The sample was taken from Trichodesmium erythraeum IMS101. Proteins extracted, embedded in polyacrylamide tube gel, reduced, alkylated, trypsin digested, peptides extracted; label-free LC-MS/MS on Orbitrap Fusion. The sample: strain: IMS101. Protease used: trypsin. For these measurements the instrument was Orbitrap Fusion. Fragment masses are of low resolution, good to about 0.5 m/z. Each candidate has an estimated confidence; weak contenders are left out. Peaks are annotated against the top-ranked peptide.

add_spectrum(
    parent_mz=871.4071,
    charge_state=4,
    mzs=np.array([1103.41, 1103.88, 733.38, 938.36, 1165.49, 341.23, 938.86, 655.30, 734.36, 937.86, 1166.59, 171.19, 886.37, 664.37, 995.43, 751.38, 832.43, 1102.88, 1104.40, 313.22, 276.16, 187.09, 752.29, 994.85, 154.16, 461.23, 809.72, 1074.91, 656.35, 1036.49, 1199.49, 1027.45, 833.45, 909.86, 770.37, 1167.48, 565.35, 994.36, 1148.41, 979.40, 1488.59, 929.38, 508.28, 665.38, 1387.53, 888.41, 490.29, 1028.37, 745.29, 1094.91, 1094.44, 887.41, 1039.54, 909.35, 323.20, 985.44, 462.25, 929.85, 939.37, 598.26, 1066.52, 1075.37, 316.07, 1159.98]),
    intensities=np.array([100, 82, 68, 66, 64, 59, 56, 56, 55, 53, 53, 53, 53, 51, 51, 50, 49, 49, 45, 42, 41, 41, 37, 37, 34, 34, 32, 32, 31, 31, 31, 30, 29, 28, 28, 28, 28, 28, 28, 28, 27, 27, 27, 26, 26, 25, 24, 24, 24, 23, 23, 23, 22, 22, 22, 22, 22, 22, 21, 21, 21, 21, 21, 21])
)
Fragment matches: 461.23 is y5+; 598.26 is y6+ +H; 655.30 is y7+ +G; 770.37 is y8+ +D; 1027.45 is y10+ +KE; 1199.49 is y12+ +GD; 1387.53 is y14+ +GM; 1488.59 is y15+ +T; 745.29 is y15++; 909.86 is y18++ +SLE; 938.36 is y19++ +G; 994.85 is y20++ +L; 1074.91 is y21++ +C[Carbamidomethyl]; 1103.41 is y22++ +G; 1159.98 is y23++ +L; 171.19 is b2+ +VA; 508.28 is b5+ +HSI; 565.35 is b6+ +G; 664.37 is b7+ +V; 751.38 is b8+ +S; 979.40 is b10+ +VE; 1036.49 is b11+ +G; 1165.49 is b12+ +E; 316.07 is y3-NH3+; 985.44 is y20-H2O++; 733.38 is b8-H2O+; 832.43 is b9-H2O+; 1039.54 is b21-H2O++; 490.29 is b5-H2O+ or b10++; 929.38 is y19-NH3++ or y19-H2O++; 656.35 is y7+ M+1; 665.38 is b7+ M+1; 1028.37 is y10+ M+1; 1166.59 is b12+ M+1
Call: VAHSIGVSVEGELGC[Carbamidomethyl]LGSLETGMGDKEDGHGAEGK - 0.99
Modifications: carbamidomethylation on C15 | Calculated monoisotopic mass: 3481.6090 Da | Precursor error: -2.8 ppm | Explained intensity: 54% | Backbone bonds with an ion: 21 of 34 | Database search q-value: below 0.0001 | Neutral mass: 3481.599 Da